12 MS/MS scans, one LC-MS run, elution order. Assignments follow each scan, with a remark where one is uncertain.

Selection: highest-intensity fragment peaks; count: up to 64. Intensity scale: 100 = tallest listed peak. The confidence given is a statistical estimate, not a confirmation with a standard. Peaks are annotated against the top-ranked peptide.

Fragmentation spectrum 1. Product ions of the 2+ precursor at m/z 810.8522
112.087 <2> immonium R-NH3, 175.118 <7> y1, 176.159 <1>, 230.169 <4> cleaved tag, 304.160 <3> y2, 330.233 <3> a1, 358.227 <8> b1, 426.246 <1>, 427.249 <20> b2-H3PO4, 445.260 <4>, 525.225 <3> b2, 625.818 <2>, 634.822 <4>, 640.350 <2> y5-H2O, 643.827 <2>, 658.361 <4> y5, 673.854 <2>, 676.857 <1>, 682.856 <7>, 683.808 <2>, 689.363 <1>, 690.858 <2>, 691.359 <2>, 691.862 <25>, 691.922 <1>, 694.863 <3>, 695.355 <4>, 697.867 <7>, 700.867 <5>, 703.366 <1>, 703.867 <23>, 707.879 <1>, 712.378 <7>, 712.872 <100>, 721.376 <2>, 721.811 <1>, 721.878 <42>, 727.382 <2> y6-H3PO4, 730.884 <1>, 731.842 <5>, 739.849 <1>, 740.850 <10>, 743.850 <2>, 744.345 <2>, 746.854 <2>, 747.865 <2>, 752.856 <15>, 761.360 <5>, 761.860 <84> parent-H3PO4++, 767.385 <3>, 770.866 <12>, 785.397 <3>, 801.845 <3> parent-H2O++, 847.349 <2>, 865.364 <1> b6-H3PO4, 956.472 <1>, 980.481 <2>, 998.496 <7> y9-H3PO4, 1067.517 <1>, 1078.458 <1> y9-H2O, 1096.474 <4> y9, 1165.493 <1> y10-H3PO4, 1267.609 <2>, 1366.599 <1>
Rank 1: [TMT6plex]-QS[Phospho]PSSS[Phospho]PTRER (favoured); or [TMT6plex]-QS[Phospho]PSSSPT[Phospho]RER (outside chance)
The peaks do not settle the modification site.
Protein match: choline-phosphate cytidylyltransferase (pcyt1aa, A0A8M9Q8R8) | Organism: Danio rerio

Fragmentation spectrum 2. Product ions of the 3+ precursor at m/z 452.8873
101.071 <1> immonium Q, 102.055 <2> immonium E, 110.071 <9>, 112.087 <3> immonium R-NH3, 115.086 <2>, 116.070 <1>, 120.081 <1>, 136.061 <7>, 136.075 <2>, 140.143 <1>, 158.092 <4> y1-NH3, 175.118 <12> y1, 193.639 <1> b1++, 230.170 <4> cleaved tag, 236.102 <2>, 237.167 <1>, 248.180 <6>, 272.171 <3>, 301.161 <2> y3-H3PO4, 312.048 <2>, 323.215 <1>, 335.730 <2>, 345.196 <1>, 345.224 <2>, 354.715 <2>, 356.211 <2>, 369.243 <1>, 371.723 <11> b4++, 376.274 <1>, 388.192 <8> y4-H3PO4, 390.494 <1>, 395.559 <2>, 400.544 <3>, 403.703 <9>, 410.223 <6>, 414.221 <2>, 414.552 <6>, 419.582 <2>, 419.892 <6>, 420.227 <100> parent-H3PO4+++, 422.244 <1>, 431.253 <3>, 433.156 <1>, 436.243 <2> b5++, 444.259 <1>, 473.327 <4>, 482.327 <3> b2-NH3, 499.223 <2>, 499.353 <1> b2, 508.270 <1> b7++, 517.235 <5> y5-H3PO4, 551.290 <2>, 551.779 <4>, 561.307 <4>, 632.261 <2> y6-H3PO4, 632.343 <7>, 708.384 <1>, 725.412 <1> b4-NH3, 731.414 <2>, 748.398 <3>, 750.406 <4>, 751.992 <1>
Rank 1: [TMT6plex]-RLQDESGS[Phospho]R (probable); or [TMT6plex]-RLQDES[Phospho]GSR (outside chance)
The peaks do not settle the modification site.
Backbone bonds with an ion: 6 of 8 | Protein match: Liprin-beta-1b (ppfibp1b, Q1LUM4) | Organism: Danio rerio | Order not shown by the fragments: Q3-D4, S6-G7

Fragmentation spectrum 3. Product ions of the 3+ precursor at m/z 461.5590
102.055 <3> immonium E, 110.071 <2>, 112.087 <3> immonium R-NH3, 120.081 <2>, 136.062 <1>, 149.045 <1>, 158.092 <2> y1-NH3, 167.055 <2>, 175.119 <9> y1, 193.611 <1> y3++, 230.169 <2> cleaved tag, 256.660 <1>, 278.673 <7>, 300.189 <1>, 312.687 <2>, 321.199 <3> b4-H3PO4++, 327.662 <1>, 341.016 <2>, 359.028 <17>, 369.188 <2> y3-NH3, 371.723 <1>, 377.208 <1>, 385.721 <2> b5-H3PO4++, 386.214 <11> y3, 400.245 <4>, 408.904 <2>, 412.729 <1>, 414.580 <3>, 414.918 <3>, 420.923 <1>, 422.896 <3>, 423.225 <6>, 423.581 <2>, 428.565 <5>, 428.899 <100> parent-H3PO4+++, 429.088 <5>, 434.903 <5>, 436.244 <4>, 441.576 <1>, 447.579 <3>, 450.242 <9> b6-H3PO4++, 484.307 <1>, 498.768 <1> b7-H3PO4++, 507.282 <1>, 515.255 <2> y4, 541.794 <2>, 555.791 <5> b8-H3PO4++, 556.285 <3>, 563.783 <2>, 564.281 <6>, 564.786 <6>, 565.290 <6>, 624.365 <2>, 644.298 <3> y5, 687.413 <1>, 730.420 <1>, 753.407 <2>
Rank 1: [TMT6plex]-S[Phospho]VSREEPNR (favoured); or [TMT6plex]-SVS[Phospho]REEPNR (outside chance)
The peaks do not settle the modification site.
Protein match: Desmoplakin-B isoform X1 (dspb, A0AC58I232) | Organism: Danio rerio

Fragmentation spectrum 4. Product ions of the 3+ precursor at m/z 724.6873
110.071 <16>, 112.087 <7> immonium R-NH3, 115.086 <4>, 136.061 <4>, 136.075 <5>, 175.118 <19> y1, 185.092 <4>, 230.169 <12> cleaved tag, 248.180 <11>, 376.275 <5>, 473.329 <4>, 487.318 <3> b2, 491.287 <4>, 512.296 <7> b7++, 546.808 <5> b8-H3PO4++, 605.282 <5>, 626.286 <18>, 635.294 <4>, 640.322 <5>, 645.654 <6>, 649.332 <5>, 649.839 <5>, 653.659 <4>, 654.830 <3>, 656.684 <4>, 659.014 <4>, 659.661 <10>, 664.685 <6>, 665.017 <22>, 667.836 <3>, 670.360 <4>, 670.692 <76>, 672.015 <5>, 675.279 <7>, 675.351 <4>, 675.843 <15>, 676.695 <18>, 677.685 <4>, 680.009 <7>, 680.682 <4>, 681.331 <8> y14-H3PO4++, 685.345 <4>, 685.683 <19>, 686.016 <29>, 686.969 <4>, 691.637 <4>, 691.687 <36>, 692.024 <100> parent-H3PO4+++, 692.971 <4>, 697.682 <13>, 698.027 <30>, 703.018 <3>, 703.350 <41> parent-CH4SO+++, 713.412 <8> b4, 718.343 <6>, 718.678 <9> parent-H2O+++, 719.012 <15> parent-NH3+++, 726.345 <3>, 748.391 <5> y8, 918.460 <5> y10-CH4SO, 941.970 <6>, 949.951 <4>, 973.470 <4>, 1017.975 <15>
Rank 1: [TMT6plex]-TRPEPGRS[Phospho]M[Oxidation]SASSGLGTR (favoured); or [TMT6plex]-TRPEPGRSM[Oxidation]S[Phospho]ASSGLGTR (outside chance)
The peaks do not settle the modification site.
Protein match: Serine/threonine-protein kinase MRCK alpha isoform X1 (cdc42bpaa, A0AC58HQI4) | Organism: Danio rerio

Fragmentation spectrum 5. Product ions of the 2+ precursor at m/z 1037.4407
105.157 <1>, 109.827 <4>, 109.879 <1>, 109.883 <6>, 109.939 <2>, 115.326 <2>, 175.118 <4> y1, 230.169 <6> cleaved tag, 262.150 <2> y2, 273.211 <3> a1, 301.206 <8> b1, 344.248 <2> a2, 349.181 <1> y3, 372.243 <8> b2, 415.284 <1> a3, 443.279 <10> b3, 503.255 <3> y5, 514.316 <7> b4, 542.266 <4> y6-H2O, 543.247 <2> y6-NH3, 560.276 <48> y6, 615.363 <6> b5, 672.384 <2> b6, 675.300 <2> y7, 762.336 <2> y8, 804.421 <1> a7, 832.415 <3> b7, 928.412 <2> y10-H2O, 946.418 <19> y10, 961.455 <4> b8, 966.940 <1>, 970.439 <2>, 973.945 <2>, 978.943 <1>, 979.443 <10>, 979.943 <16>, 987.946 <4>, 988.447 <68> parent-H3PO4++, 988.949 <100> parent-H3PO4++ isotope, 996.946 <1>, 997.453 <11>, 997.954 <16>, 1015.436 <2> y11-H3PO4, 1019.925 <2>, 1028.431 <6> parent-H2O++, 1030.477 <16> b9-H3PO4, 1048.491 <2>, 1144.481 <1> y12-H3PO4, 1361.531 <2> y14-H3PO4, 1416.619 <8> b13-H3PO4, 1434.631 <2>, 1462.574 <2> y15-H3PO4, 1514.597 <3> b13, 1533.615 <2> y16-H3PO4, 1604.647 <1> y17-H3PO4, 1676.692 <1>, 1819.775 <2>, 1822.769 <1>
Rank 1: [TMT6plex]-AAAATGC[Carbamidomethyl]ES[Phospho]PSSDGPGSSR (probable)
Backbone bonds with an ion: 16 of 18 | Protein match: Ras GTPase-activating protein 1 (rasa1a, F1R3X3) | Organism: Danio rerio | Order not shown by the fragments: P10-S11, P15-G16

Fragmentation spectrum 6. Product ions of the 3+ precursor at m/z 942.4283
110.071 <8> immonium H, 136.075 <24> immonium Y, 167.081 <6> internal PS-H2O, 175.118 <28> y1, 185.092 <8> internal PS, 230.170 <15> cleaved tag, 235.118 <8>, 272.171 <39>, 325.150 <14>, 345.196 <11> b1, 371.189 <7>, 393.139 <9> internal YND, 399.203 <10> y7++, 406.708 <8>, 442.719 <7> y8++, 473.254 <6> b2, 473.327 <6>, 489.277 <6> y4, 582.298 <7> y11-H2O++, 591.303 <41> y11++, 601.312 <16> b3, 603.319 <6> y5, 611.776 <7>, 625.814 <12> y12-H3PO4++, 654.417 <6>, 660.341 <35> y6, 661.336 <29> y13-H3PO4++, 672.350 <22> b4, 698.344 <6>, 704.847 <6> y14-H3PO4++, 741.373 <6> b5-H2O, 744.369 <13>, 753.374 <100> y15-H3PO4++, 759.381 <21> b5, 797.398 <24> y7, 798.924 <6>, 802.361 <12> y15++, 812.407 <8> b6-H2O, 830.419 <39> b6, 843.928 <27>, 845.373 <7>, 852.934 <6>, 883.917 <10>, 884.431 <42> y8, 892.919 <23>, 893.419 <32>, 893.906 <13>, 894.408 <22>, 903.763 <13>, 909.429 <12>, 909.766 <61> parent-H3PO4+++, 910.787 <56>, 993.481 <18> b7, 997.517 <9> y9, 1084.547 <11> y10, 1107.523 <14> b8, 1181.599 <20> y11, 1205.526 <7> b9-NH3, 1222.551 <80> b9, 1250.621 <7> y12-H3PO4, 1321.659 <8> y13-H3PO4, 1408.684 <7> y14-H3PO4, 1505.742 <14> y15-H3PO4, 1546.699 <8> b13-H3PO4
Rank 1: [TMT6plex]-DQQASAYNDPSAS[Phospho]PSLSHGNSQVR (secure)
Backbone bonds with an ion: 18 of 23 | Protein match: MAP/microtubule affinity-regulating kinase 3 (mark2a, A0A8M3B4V1) | Organism: Danio rerio | Order not shown by the fragments: P10-S13, S21-V23

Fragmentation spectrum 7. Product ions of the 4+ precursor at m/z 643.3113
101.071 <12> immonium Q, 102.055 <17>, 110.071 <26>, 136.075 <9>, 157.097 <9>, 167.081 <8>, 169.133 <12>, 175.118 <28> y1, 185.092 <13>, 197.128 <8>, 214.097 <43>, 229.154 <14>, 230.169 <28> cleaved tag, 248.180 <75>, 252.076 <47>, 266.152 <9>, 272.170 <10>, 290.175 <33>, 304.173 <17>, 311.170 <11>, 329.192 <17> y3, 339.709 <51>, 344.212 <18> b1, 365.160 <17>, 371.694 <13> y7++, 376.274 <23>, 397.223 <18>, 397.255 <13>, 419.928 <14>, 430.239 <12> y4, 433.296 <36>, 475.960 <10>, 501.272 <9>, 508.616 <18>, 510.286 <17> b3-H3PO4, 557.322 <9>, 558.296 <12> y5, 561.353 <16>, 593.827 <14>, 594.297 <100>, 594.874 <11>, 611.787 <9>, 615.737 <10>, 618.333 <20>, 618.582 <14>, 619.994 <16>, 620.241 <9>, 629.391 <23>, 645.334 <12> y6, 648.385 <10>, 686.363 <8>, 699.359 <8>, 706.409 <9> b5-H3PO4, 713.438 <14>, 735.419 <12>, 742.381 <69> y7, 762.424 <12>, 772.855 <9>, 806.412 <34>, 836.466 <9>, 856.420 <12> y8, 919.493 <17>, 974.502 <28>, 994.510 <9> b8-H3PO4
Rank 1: [TMT6plex]-NPS[Phospho]PVSSNPSPVNQNPSQTPGR (secure)
Backbone bonds with an ion: 8 of 21 | Protein match: ADP-ribosylation factor guanine nucleotide-exchange factor 2 (brefeldin A-inhibited) (arfgef2, E7FCG1) | Organism: Danio rerio | Order not shown by the fragments: P2-Q14, P20-G21

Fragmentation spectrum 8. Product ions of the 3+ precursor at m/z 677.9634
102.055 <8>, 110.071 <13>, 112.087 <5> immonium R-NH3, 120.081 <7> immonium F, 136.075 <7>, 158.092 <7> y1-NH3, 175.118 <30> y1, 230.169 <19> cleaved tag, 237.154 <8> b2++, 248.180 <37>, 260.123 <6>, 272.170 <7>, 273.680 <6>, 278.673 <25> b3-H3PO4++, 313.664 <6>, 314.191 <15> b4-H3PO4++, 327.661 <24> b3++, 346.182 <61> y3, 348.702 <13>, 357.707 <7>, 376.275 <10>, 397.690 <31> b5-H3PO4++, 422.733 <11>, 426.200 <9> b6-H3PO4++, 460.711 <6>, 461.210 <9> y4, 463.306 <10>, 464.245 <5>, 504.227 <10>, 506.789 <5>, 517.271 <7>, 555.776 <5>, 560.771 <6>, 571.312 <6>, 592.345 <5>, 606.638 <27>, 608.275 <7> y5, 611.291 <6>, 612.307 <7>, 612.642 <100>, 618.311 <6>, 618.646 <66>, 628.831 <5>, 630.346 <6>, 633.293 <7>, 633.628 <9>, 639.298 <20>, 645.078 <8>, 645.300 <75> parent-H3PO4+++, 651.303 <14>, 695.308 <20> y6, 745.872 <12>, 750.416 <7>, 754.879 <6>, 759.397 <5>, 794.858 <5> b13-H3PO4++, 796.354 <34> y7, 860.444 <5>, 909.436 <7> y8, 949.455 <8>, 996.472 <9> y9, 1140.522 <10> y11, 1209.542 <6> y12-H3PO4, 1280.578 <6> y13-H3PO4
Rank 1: [TMT6plex]-SRT[Phospho]AS[Phospho]GSSITSFDGNR (favoured); or [TMT6plex]-S[Phospho]RTAS[Phospho]GSSITSFDGNR (outside chance)
The peaks do not settle the modification site.
Protein match: Protein NDRG1a isoform X1 (ndrg1a, A0AC58HZ95) | Organism: Danio rerio

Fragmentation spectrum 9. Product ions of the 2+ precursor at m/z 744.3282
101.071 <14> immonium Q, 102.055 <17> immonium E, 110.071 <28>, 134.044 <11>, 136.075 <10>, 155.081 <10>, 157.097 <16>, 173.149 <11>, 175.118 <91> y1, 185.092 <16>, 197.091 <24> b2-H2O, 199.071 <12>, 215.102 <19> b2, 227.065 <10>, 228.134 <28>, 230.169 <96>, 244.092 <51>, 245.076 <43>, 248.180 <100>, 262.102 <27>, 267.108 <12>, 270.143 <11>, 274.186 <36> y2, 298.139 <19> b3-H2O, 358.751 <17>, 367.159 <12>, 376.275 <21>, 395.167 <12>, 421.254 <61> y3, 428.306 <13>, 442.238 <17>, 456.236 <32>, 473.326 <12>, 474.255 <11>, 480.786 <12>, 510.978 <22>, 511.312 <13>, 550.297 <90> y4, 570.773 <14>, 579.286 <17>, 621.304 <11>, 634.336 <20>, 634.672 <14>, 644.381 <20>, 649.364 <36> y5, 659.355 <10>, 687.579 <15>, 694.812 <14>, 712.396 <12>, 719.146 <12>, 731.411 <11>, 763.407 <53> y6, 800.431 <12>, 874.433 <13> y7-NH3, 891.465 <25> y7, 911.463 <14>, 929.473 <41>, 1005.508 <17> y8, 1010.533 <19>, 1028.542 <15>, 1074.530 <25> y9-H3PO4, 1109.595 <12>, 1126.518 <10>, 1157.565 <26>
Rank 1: [Acetyl]-ATTS[Phospho]NQNVEFVR (probable); or [Acetyl]-ATT[Phospho]SNQNVEFVR (outside chance)
The peaks do not settle the modification site.
Backbone bonds with an ion: 9 of 11 | Protein match: Uricase (uox, Q6DG85) | Organism: Danio rerio | Order not shown by the fragments: A1-T2, T3-S4

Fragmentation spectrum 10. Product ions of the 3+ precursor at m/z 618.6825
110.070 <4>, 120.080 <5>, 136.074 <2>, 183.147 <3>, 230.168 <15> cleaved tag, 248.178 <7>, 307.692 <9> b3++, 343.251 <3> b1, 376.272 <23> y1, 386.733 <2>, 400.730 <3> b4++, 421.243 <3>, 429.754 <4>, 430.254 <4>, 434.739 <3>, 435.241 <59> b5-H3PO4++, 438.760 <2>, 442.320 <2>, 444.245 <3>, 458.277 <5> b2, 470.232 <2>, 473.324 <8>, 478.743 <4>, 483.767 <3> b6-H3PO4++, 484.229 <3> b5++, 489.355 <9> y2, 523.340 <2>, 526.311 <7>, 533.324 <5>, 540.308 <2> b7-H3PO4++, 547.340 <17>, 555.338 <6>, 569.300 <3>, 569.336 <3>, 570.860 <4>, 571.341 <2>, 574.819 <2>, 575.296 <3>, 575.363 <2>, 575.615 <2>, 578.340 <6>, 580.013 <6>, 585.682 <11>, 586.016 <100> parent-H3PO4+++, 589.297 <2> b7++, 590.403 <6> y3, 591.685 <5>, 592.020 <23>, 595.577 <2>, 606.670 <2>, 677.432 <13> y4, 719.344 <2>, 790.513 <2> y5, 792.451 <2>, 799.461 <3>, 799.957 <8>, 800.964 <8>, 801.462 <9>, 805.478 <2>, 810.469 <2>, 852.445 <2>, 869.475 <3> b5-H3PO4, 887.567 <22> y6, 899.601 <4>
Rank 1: [TMT6plex]-LDRWS[Phospho]PISTIK[TMT6plex] (secure)
Backbone bonds with an ion: 10 of 10 | Protein match: Si:dkey-67c22.2 (sona, A0A8N7UZ56) | Organism: Danio rerio | Order not shown by the fragments: none

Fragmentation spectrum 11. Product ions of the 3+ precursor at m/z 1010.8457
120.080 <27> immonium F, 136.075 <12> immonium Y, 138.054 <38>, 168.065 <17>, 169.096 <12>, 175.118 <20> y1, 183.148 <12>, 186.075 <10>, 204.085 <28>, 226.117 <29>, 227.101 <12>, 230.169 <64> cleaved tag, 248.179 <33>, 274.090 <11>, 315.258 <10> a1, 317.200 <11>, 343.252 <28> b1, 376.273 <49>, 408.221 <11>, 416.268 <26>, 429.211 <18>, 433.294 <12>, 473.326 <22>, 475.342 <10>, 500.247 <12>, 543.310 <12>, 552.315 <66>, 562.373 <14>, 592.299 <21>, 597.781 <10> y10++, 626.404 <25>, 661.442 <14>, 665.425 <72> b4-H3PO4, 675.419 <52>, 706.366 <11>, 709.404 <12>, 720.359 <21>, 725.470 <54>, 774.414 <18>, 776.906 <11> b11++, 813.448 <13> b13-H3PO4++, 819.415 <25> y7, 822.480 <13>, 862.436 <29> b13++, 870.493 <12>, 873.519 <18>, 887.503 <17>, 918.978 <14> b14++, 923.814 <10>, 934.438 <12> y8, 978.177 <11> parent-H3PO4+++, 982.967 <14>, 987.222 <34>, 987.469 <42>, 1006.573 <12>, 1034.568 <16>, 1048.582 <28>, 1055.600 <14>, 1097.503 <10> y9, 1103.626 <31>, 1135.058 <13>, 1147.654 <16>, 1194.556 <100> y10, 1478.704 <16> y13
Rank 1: [TMT6plex]-LPRS[Phospho]PPYTAFLGNLPYDVSEESIR (favoured); or [TMT6plex]-LPRSPPYT[Phospho]AFLGNLPYDVSEESIR (outside chance)
The peaks do not settle the modification site.
Protein match: Eukaryotic translation initiation factor 4B (eif4bb, F1Q8G3) | Organism: Danio rerio

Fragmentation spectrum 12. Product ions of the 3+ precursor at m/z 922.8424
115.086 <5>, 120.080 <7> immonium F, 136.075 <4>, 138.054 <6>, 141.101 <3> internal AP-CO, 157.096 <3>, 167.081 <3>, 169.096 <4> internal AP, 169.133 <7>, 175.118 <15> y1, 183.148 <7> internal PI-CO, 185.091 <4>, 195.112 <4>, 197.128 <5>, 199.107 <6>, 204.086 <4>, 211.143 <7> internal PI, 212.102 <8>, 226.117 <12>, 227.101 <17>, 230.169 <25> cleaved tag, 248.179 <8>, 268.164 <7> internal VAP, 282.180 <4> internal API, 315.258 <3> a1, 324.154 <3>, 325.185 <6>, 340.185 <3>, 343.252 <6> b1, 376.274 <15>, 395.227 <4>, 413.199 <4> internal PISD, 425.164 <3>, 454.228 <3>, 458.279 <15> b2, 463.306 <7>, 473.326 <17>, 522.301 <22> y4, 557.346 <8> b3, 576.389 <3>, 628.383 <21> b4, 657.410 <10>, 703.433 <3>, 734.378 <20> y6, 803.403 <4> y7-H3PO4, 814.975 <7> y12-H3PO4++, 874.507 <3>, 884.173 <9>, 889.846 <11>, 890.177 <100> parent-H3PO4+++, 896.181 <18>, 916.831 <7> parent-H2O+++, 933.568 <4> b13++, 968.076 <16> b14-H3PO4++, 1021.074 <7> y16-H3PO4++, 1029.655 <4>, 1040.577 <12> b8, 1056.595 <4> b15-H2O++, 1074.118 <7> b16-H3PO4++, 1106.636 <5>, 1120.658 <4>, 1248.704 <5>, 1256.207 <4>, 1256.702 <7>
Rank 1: [TMT6plex]-LDVAPISDIIEIK[TMT6plex]S[Phospho]PDTFVR (probable)
Backbone bonds with an ion: 9 of 19 | Protein match: Electron transfer flavoprotein subunit alpha (etfa, Q7ZUS9) | Organism: Danio rerio | Order not shown by the fragments: P5-D8, I9-K13, P15-D16, T17-V19

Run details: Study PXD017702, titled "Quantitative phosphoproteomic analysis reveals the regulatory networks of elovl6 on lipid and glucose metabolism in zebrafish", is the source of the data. Species sampled: Danio rerio. Sample conditions: material: liver; extract: IMAC phosphopeptide enrichment; tmt mix: wild type and elovl6 knockout livers. The sample was digested using trypsin. Mass spectrometer: Q Exactive Plus. Fragmentation method: HCD.